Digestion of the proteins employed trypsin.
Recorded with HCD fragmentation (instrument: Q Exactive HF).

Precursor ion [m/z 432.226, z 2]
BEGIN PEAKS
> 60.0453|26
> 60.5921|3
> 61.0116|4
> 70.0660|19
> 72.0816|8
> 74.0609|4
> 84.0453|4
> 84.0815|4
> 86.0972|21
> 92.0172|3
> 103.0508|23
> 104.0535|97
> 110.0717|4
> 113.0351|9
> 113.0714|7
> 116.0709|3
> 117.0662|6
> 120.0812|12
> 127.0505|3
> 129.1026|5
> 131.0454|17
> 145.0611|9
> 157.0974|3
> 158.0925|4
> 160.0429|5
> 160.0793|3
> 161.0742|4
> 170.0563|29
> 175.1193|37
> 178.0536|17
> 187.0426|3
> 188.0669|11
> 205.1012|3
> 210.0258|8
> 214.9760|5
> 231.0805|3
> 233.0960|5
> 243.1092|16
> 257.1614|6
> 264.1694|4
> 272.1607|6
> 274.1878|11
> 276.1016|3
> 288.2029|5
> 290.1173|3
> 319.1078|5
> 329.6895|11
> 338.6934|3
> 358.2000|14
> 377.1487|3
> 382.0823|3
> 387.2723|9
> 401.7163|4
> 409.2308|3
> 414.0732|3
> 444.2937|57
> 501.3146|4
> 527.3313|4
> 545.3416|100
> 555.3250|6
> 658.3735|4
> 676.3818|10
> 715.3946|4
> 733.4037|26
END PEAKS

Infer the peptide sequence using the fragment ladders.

The uncharged mass of the precursor at m/z 432.226 (2+) is 862.437 Da.

From the C-terminus, the y series, with water plus one proton (19.018) as its origin:
y1 175.1193: +156.1015 = R
y2 274.1878: +99.0685 = V
y3 387.2723: +113.0845 = L/I
y4 444.2937: +57.0214 = G
y5 545.3416: +101.0479 = T
y6 676.3818: +131.0402 = M
y7 733.4037: +57.0219 = G
End of the y ladder to MH+: 130.04 = S with the terminal +43.01

For the b series, read from the N-terminus and start from a proton (1.007):
b1 131.0454: +130.0381 = S with the terminal +43.01
b2 188.0669: +57.0215 = G
b3 319.1078: +131.0409 = M

Match: [Carbamyl]-SGMTGLVR, calculated mass 862.433 Da. The masses do not tell L from I, so that choice is not read from the ladders.

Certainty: 90%
Peak assignments: 545.3416 y5 | 104.0535 imm M | 444.2937 y4 | 175.1193 y1 | 170.0563 b2-H2O | 60.0453 imm S | 733.4037 y7 | 103.0508 a1 | 86.0972 imm L/I | 131.0454 b1 | 358.2000 y7-H2O^2 | 188.0669 b2 | 329.6895 y6-H2O^2 | 274.1878 y2 | 676.3818 y6 | 387.2723 y3 | 72.0816 imm V | 257.1614 y2-NH3 | 272.1607 int. TGL | 319.1078 b3 | 233.0960 int. MT | 527.3313 y5-H2O | 158.0925 y1-NH3 | 264.1694 y5-H2O^2 | 74.0609 imm T | 658.3735 y6-H2O | 715.3946 y7-H2O | 205.1012 int. MT-CO | 290.1173 int. GMT | 338.6934 y6^2